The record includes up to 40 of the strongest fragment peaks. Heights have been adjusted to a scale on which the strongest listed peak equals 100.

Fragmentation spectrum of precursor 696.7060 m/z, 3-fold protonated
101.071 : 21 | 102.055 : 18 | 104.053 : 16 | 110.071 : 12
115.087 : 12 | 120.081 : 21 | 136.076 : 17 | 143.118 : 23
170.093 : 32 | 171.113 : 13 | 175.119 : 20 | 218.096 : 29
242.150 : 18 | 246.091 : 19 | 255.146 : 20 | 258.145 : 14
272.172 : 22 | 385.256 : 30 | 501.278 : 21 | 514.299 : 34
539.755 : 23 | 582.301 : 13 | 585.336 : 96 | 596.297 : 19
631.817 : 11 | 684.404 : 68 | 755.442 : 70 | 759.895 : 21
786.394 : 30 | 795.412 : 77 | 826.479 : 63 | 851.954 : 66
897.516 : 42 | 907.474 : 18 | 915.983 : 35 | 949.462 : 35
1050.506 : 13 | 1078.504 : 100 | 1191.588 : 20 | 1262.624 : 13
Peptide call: SGIQLAELDELAAAVAELPR with a sodium ion in place of a proton (+21.982 Da); the site is not settled - 90%
Precursor neutral mass: 2087.096 Da
Fragment annotation:
y1 175.12
y2 272.17
y3 385.26
y4 514.30
y5 585.34
y6 684.40
y7 755.44
y8 826.48
y9 897.52
y14^2 759.90
y15^2 795.41
y16^2 851.95
y17^2 915.98
b3 258.15
b9 949.46
b10 1078.50
b11 1191.59
b12 1262.62
y2-NH3 255.15
y17-NH3^2 907.47
a10 1050.51
internal GI-CO 143.12
internal GI 171.11
internal IQ 242.15
immonium Q 101.07
immonium E 102.06

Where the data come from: The protease used was trypsin. Fragmentation used: HCD.